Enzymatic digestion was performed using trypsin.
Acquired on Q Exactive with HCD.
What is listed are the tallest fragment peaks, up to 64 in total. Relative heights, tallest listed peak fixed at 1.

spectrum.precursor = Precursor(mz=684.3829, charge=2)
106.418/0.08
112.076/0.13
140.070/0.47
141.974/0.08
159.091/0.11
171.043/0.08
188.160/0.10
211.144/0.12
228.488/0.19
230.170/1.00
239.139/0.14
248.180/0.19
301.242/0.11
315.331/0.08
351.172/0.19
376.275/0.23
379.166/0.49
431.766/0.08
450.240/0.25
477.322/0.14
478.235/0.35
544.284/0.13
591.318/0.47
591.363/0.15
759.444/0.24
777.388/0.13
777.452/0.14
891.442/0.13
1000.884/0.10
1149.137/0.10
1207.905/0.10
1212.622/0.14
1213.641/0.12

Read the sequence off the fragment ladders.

A precursor at m/z 684.3829 with charge 2+ means a neutral mass of 1366.751 Da.

With water plus a proton (19.018) as the starting point, the y ladder from the C-terminus reads:
y1 376.275: +357.257 = K(+229.16)
y2 477.322: +101.047 = T
y3 591.363: +114.041 = N
Gap from the last y ion to MH+: 776.40 = a gap (residues unknown)

b ions read from the N-terminal end; the starting point is a proton (1.007):
b1 379.166: +378.159 = C(+45.99) with the terminal +229.16
b2 478.235: +99.069 = V
b3 591.318: +113.083 = L/I
b5 891.442: +300.124 = a gap consistent with H + Y, or N + W
How far from the last b ion to MH+ minus water? 458.31 = a gap consistent with K(+229.16) + T

Between the cleavages of b 591.318 and y 591.363, by the precursor mass: 186.08 = W

The match is the peptide (+229.16)-C(+45.99)VIWNTK(+229.16). Its calculated mass is 1366.751 Da. The ladders do not distinguish L from I.

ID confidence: very strong
Explained peaks:
- 376.275: y(1)+ +K(+229.16)
- 477.322: y(2)+ +T
- 591.363: y(3)+ +N
- 379.166: b(1)+ +(+229.16)-C(+45.99)
- 478.235: b(2)+ +V
- 591.318: b(3)+ +I
- 891.442: b(5)+ +WN
- 351.172: a(1)+
- 450.240: a(2)+
- 159.091: immonium W
- 230.170: intact tag